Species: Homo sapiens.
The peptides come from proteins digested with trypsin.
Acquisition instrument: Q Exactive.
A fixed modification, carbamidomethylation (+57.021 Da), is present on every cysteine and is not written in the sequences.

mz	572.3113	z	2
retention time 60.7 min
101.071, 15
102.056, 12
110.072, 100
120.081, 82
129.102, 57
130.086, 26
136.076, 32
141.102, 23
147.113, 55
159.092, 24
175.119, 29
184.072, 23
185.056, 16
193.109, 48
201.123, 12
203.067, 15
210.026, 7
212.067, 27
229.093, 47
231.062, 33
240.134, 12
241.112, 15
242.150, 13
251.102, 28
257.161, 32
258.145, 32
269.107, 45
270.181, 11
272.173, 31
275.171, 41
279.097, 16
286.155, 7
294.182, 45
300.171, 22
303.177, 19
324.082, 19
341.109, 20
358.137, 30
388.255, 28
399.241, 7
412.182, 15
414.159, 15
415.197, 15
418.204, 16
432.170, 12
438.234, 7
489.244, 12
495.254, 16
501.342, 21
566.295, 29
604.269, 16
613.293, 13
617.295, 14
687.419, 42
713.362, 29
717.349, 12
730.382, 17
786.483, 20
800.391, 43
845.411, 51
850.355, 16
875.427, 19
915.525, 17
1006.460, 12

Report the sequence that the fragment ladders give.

At charge 2+, a precursor m/z of 572.3113 gives a neutral mass of 1142.608 Da.

Here is the y series, read from the C-terminus and starting from water plus a proton (19.018):
y1 147.113: +128.095 = K
y2 275.171: +128.058 = Q
y3 388.255: +113.084 = L/I
y4 501.342: +113.087 = L/I
y5 687.419: +186.077 = W
y6 786.483: +99.064 = V
y7 915.525: +129.042 = E
Intact peptide (MH+) less the final y ion: 228.09 = a gap (could be M + P, or N + N, in either order)

b series read N-terminus first; origin at a proton (1.007):
b2 229.093: +228.086 = a gap (could be M + P, or N + N, in either order)
b3 358.137: +129.044 = E

From these steps alone: (228.086 Da)EVWLLQK. L stands for leucine or isoleucine, which have the same mass.

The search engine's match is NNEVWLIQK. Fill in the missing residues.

The gap of 228.086 is NN, calculated 228.086.
Whole peptide: calculated 1142.608 Da, measured 1142.608.

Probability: 99%
Explained peaks: 101.071 -> immonium Q | 102.056 -> immonium E | 129.102 -> y(1)-H2O | 130.086 -> y(1)-NH3 | 147.113 -> y(1) | 159.092 -> immonium W | 212.067 -> b(2)-NH3 | 229.093 -> b(2) | 257.161 -> y(2)-H2O | 258.145 -> y(2)-NH3 | 275.171 -> y(2) | 341.109 -> b(3)-NH3 | 358.137 -> b(3) | 388.255 -> y(3) | 399.241 -> VWL internal | 415.197 -> EVW internal | 501.342 -> y(4) | 687.419 -> y(5) | 786.483 -> y(6) | 915.525 -> y(7)